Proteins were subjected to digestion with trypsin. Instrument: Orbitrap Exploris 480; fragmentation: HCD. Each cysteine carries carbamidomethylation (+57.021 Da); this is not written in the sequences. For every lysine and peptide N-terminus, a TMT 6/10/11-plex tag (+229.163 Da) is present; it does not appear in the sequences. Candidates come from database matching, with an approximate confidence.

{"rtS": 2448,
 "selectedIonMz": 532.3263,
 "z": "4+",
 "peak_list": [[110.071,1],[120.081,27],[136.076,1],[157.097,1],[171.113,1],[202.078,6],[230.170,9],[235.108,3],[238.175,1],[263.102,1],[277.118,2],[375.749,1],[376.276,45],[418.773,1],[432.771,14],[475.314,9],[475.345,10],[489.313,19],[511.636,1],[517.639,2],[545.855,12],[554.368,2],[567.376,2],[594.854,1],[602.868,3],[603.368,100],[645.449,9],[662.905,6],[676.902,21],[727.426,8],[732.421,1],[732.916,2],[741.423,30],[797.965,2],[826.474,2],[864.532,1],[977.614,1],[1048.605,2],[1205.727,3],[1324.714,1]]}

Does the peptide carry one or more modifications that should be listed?
No modification to report.

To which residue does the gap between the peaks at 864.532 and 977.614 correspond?
The residue mass of leucine or isoleucine (L/I) is 113.084, which matches the gap of 113.082.

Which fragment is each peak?
y1 376.276, y2 475.345, y2 2+ 238.175, y4 645.449, b2 2+ 375.749, b3 864.532, b3 2+ 432.771, b4 977.614, b4 2+ 489.313, b5 2+ 545.855, b6 1205.727, b6 2+ 603.368, b7 2+ 676.902, b8 2+ 741.423, b9 2+ 797.965, b10 2+ 826.474, b6-NH3 2+ 594.854, b8-H2O 2+ 732.421, b8-NH3 2+ 732.916, internal-GV 157.097, internal-LG 171.113, internal-DF-CO 235.108, internal-DF 263.102, internal-FE 277.118, imm. F 120.081, imm. Y 136.076, whole tag 230.170

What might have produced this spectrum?
KYNLIDFELGVK - high, 99%

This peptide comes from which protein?
Serine--tRNA ligase (EU348_13285, A0A411DP65, Chryseobacterium indologenes), residues 149 to 160 (other genes whose proteins hold it: 4).

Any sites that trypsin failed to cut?
After K1; 1 in total.